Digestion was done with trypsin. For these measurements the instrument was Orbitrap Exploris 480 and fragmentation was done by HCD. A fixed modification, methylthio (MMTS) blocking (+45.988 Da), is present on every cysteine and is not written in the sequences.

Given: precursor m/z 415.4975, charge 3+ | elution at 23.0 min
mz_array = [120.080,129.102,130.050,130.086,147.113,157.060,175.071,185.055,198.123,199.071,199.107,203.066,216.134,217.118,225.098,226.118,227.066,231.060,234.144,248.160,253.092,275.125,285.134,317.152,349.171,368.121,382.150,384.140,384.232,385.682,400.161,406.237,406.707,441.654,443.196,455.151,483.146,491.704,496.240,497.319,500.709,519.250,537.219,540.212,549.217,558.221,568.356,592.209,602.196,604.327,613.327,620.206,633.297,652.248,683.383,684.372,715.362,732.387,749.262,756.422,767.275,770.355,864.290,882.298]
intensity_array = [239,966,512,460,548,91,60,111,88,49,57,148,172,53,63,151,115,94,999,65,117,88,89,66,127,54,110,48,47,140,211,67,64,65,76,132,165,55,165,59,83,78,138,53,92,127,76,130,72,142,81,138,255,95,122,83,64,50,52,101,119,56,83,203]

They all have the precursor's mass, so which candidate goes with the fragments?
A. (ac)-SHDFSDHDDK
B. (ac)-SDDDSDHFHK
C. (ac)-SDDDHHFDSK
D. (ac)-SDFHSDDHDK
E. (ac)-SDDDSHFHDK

It's C: (ac)-SDDDHHFDSK.

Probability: 99%
Fragment matches:
- y2, 234.144
- y1-H2O, 129.102
- y1, 147.113
- b1, 130.050
- y1-NH3, 130.086
- y5, 633.297
- imm F, 120.080
- HFD internal, 400.161
- y2-H2O, 216.134
- y4, 496.240
- DDDH internal, 483.146
- DS internal, 203.066
- y6++, 385.682
- DHHF internal, 537.219
- y9++, 558.221
- y3, 349.171
- DH internal, 253.092
- b2-H2O, 227.066
- DS-H2O internal, 185.055
- DD internal, 231.060
- y9-H2O++, 549.217
- HF internal, 285.134
- HH internal, 275.125
- y8++, 500.709
- y7++, 443.196
- y5++, 317.152
- DH-CO internal, 225.098
- DS-CO internal, 175.071
- y6, 770.355
- y8-H2O++, 491.704
- DDH internal, 368.121
- y2-NH3, 217.118
Likely co-fragmented peptide: RVQLADK, 2+, precursor 415.25. Ions: b3 384.232, b4 497.319, b5 568.356, b6 683.383